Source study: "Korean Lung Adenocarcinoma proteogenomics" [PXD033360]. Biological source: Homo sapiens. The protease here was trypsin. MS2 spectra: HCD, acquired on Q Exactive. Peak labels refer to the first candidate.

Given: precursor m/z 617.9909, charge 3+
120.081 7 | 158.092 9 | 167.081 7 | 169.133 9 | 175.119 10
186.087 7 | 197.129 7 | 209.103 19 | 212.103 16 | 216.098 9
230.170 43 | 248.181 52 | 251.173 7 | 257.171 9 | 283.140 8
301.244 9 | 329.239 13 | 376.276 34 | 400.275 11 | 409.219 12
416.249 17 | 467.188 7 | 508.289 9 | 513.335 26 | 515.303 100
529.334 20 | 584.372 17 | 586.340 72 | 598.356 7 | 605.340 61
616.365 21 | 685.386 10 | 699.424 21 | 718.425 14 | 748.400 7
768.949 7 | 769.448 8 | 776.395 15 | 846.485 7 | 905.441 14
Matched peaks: 175.12: y1 +R; 409.22: y3 +SF; 508.29: y4 +V; 605.34: y5 +P; 718.43: y6 +L; 846.49: y7 +Q; 416.25: b1 +[TMT6plex]-W; 529.33: b2 +L; 616.37: b3 +S; 776.40: b4 +C[Carbamidomethyl]; 905.44: b5 +E; 158.09: y1-NH3; 598.36: b3-H2O; 748.40: a4; 120.08: immonium F; 230.17: intact tag
Sequence: [TMT6plex]-WLSC[Carbamidomethyl]ETQLPVSFR (0.99)
Modified residues: a TMT 6/10/11-plex tag on the N-terminus and carbamidomethylation on C4
Chemical formula: C81[13C]4H131N20[15N]O23S
Calculated mass: 1850.9552 Da
Error: -2.3 ppm
Cleavages seen: 11 of 12